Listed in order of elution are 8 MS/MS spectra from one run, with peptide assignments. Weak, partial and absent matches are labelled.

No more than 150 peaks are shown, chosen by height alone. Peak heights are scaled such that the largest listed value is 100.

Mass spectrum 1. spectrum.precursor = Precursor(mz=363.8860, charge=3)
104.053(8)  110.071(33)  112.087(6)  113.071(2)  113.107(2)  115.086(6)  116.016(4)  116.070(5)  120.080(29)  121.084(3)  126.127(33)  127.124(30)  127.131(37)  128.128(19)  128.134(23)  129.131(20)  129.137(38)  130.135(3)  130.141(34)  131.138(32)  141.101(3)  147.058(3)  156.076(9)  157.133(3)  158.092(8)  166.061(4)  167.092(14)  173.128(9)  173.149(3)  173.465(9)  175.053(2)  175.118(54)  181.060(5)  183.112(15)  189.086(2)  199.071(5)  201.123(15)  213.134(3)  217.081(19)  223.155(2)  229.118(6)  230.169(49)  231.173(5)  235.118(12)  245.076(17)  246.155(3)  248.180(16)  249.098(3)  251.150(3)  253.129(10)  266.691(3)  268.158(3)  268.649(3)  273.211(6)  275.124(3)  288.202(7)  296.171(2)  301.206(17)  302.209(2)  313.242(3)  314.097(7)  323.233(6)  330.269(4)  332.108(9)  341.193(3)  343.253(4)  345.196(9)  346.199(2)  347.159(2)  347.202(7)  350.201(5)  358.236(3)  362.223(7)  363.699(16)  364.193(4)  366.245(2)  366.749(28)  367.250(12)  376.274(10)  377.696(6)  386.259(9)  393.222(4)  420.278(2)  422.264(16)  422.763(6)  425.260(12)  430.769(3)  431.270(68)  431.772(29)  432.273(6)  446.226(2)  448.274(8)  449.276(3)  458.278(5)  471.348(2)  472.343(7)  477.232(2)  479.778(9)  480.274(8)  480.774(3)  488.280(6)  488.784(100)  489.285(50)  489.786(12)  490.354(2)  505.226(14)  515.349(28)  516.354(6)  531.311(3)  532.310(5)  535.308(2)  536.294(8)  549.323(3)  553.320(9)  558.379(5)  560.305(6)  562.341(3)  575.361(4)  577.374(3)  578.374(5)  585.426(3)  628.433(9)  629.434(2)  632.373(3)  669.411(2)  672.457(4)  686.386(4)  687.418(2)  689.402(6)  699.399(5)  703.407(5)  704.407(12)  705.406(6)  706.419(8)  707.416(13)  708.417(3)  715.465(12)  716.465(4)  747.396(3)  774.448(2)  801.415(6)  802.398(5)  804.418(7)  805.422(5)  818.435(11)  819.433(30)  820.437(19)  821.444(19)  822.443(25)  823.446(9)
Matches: unidentified

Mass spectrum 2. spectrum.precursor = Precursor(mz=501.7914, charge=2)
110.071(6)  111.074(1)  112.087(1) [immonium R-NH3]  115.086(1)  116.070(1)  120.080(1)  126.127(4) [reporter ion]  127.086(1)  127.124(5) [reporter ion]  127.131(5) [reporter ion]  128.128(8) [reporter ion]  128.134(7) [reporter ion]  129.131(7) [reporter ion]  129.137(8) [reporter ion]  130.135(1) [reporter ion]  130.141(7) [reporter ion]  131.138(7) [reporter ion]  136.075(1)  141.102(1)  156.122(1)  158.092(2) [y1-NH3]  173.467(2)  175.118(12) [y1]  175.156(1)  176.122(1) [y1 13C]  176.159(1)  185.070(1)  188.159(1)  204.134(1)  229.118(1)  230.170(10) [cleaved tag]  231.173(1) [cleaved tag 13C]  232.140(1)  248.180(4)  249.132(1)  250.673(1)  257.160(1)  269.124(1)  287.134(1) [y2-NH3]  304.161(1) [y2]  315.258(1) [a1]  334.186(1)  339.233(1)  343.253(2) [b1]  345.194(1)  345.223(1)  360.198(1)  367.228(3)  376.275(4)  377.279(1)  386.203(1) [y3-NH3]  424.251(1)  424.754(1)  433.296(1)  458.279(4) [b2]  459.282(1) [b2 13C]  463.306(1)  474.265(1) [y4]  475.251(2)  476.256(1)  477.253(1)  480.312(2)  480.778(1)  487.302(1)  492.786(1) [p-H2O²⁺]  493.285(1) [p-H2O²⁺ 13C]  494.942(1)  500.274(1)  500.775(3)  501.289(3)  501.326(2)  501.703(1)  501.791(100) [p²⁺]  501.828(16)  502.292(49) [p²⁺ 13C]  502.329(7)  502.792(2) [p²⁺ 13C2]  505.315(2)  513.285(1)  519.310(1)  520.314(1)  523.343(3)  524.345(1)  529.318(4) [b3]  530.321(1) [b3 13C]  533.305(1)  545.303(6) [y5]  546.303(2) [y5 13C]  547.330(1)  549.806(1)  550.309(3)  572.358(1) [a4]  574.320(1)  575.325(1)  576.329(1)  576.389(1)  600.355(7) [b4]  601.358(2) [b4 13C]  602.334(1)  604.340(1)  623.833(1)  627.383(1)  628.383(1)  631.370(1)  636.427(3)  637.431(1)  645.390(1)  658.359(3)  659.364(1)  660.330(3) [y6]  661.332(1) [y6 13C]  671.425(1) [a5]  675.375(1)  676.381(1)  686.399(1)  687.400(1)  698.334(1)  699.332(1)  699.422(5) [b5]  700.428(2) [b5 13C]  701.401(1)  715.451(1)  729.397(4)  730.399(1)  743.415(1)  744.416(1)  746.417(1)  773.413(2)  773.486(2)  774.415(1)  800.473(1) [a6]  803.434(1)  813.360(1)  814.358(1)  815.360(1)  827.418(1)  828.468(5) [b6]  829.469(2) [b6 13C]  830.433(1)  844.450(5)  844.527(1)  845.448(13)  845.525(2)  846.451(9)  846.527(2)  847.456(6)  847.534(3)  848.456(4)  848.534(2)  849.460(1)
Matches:
  [TMT6plex]-IDAAVER	75%

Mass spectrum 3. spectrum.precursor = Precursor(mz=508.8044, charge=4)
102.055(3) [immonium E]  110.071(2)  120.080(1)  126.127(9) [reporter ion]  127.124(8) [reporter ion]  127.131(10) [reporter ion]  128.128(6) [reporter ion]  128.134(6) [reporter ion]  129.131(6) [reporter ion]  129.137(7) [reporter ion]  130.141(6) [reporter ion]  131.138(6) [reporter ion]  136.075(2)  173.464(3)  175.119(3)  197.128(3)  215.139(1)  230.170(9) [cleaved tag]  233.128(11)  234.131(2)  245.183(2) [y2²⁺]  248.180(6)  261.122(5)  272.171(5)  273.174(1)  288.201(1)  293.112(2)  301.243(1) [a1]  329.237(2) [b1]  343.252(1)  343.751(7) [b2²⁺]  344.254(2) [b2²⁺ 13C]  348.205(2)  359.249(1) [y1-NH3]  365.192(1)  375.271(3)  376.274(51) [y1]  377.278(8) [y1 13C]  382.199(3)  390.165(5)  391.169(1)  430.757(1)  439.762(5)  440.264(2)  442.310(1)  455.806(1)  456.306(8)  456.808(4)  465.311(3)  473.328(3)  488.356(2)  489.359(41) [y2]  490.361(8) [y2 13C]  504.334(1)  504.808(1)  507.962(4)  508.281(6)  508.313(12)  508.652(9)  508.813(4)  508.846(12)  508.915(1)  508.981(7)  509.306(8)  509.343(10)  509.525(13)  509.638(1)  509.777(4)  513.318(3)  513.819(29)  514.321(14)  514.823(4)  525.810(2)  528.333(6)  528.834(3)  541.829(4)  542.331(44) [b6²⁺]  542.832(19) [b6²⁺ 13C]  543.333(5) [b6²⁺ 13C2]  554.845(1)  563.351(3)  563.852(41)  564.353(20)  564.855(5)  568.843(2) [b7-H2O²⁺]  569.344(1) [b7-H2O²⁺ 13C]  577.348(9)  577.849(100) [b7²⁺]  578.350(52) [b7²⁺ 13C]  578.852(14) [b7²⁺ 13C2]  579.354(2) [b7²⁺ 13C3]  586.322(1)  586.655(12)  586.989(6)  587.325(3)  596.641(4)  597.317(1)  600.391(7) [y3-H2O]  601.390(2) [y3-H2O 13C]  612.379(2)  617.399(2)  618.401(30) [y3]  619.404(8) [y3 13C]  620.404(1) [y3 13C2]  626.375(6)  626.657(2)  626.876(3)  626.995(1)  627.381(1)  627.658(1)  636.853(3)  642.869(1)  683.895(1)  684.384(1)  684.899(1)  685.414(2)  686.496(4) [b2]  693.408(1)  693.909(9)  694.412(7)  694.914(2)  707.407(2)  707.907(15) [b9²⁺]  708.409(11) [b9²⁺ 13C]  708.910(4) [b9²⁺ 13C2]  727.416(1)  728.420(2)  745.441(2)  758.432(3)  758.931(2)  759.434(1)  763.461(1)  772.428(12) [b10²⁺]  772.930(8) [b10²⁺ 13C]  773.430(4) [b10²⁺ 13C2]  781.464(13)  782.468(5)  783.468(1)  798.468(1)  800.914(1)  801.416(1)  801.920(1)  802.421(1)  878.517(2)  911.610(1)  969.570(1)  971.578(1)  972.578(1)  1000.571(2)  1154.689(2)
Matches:
  [TMT6plex]-VK[TMT6plex]GWGPAEMELK[TMT6plex]	20%
  [TMT6plex]-VK[TMT6plex]GWGPAEEMLK[TMT6plex]	20%
The peaks leave doubt about the order of one residue pair.

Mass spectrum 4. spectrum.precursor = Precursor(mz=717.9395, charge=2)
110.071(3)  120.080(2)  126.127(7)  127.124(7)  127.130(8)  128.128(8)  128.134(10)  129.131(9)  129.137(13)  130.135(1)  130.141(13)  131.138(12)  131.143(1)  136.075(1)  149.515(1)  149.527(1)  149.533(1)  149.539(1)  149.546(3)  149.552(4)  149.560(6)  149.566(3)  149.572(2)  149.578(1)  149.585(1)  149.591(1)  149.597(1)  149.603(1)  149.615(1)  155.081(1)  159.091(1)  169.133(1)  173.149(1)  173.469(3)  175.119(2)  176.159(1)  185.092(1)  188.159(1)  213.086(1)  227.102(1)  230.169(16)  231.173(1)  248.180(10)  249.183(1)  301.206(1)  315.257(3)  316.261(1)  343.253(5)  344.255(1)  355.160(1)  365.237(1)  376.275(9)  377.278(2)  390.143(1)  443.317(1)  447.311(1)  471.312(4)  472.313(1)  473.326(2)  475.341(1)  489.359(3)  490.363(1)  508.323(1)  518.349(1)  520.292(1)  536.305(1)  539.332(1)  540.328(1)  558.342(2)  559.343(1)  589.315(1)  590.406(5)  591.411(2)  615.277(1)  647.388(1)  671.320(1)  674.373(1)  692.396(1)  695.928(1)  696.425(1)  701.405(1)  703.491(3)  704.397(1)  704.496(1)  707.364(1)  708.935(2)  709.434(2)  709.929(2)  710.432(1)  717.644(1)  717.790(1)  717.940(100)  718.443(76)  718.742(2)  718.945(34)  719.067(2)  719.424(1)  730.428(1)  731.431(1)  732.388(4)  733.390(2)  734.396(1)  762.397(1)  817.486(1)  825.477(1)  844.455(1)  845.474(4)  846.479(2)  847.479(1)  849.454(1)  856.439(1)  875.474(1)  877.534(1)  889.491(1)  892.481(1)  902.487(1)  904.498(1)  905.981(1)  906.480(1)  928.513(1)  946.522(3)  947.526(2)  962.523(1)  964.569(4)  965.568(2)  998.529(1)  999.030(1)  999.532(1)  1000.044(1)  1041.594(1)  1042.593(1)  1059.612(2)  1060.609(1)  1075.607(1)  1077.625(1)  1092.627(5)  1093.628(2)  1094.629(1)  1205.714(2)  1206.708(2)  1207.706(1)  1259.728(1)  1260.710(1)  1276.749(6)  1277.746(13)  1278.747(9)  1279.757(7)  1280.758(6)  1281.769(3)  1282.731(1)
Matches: none found

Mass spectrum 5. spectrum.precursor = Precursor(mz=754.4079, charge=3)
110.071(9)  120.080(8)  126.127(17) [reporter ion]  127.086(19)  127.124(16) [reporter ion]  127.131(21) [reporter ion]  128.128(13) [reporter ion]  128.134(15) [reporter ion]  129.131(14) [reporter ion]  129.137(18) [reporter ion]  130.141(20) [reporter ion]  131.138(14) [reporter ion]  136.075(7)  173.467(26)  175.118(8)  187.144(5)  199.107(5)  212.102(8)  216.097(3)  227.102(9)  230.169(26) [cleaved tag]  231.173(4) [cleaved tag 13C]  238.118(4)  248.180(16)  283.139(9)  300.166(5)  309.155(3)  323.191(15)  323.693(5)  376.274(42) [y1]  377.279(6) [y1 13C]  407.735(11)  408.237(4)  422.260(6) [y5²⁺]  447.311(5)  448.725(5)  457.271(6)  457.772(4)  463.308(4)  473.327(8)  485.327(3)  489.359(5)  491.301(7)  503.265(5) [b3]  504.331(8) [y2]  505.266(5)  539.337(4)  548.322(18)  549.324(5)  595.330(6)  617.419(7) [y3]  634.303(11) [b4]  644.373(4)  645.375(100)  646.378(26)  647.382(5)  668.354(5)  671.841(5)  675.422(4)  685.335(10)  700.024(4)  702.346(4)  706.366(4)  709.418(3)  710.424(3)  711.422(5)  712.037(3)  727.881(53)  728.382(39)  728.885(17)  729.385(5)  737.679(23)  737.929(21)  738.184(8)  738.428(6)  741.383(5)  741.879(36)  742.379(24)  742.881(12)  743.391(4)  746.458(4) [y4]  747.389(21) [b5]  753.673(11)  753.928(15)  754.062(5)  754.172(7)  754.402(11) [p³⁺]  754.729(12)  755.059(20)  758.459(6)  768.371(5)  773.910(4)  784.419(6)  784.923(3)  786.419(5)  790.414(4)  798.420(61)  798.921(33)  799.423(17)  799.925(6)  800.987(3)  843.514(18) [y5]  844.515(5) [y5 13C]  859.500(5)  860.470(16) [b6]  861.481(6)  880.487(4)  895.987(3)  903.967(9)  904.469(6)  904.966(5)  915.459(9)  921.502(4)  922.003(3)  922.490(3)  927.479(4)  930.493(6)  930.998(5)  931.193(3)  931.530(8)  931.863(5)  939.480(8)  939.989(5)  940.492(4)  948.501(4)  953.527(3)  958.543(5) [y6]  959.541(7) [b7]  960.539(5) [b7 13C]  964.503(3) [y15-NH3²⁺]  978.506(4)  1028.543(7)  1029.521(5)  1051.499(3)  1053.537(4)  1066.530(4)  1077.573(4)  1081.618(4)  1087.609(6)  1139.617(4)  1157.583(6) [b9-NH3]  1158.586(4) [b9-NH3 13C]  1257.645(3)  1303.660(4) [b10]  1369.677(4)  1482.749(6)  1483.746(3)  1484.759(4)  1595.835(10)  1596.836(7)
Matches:
  [TMT6plex]-SADMIIVTNEDPELQK[TMT6plex]	99%
Mods: a TMT 6/10/11-plex tag on the N-terminus and a TMT 6/10/11-plex tag on K16; Formula: C92[13C]8H167N21[15N]2O33S; Precursor error: -0.3 ppm; Share of listed intensity explained: 25%; Backbone bonds with an ion: 11 of 15; Source protein: RNA polymerase II-like protein (CTHT_0057510, G0SCK0); Taxon: Chaetomium thermophilum; Stretches of unproven order: S1-D3, T8-E10

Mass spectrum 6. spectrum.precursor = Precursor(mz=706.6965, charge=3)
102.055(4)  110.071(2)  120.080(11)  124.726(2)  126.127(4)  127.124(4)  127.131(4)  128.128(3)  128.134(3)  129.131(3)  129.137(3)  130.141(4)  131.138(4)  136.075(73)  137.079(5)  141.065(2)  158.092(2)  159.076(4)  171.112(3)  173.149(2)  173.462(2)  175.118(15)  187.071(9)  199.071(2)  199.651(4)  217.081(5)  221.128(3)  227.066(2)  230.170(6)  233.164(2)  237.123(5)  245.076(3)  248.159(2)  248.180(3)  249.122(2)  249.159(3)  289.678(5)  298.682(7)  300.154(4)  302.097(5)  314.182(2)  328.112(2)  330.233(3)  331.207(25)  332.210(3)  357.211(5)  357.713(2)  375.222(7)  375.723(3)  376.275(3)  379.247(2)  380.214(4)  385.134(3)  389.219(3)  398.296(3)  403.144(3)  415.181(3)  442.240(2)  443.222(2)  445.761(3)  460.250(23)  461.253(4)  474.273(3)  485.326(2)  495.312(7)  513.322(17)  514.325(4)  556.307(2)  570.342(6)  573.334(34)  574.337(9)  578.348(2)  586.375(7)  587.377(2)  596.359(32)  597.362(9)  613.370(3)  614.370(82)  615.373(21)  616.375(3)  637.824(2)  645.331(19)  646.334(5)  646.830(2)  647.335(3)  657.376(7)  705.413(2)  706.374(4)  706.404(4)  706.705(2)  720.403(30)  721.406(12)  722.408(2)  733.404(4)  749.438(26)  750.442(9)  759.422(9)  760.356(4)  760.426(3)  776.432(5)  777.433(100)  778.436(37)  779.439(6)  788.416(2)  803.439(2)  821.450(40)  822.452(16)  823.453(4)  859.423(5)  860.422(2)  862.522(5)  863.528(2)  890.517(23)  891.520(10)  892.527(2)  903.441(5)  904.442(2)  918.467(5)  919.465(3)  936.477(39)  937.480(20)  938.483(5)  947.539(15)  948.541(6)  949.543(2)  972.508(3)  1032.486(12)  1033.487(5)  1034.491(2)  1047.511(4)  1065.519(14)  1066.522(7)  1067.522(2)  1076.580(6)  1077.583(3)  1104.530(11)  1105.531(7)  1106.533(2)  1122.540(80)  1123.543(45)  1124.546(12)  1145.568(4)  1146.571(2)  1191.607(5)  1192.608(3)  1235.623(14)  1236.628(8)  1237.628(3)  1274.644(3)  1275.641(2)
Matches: none found

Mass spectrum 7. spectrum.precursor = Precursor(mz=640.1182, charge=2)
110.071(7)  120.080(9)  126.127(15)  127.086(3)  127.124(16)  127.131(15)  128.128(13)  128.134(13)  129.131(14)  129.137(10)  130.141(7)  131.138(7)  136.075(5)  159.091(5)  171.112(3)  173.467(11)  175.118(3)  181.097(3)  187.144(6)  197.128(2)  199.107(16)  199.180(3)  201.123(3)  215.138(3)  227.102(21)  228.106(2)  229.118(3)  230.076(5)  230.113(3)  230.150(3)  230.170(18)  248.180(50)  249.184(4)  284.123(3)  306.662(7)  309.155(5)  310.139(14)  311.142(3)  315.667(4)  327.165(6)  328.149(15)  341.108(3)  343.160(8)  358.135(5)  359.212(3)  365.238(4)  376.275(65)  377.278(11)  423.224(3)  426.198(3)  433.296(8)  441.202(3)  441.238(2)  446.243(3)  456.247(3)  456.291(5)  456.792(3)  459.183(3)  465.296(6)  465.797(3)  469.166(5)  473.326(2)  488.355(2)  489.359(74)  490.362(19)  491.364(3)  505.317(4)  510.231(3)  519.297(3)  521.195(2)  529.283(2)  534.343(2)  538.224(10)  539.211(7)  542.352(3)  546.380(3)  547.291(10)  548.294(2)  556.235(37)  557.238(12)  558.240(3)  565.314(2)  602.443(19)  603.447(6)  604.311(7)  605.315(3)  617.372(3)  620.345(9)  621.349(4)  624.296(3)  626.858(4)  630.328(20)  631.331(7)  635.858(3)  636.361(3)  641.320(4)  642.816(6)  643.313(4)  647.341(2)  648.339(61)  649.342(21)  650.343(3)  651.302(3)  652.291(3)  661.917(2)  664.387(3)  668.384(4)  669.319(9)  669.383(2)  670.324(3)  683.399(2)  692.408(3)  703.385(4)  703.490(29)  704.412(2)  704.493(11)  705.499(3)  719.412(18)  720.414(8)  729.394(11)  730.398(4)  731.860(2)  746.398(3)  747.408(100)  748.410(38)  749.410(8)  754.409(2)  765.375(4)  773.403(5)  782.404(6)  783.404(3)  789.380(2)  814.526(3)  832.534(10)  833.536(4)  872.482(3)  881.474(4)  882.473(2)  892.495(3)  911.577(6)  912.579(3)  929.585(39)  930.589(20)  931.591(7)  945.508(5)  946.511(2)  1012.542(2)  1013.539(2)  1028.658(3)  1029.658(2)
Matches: none found

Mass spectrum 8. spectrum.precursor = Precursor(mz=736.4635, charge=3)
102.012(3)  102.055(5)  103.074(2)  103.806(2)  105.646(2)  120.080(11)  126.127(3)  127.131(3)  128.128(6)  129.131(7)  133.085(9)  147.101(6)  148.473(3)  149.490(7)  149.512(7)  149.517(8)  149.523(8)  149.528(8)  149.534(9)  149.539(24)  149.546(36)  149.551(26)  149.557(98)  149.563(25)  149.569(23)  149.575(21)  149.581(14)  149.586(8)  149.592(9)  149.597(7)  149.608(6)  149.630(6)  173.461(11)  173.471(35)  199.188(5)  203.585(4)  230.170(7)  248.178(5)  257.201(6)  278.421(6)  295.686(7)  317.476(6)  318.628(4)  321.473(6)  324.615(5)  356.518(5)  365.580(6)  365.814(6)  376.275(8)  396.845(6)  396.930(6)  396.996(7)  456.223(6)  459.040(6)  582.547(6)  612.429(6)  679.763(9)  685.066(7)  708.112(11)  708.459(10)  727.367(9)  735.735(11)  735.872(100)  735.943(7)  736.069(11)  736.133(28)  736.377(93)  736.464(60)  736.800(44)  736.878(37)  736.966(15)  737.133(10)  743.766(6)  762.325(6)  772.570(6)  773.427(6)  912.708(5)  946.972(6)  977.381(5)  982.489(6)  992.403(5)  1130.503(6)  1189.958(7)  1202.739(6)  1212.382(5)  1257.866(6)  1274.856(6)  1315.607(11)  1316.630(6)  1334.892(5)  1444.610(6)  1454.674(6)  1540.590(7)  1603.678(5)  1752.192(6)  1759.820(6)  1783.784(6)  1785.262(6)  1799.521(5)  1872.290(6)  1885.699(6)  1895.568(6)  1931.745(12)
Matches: unidentified

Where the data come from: Species of origin: Thermochaetoides thermophila. Recorded for this sample: strain: CGMCC 3.17990; material: mycelium; medium: CCM medium; time: 3 days growth; temperature: 30, 50 and 55 °C mixed in one TMT set; fraction: 7. Protein digestion was performed with trypsin. Instrument: Q Exactive Plus (fragmentation by HCD).